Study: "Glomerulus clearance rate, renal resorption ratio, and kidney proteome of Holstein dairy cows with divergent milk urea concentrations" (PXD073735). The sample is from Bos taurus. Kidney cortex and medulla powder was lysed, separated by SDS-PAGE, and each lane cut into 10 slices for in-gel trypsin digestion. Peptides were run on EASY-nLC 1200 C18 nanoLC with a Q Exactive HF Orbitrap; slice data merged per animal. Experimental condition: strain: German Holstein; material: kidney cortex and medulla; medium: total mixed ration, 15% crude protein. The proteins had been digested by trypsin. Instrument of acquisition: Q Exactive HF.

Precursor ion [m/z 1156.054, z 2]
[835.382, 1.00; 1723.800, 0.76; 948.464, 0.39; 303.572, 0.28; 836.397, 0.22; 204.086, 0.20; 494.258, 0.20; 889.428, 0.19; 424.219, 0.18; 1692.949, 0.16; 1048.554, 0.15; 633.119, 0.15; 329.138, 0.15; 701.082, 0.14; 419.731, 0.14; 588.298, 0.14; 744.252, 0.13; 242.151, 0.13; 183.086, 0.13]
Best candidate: TSASLQPETGEYVLPDEPYSK
Probability: 0.60
Neutral mass: 2310.093 Da
Identified fragments: 835.382 is y_7, 1723.800 is y_15, 948.464 is y_8, 494.258 is y_4, 588.298 is b_6, 242.151 is internal LQ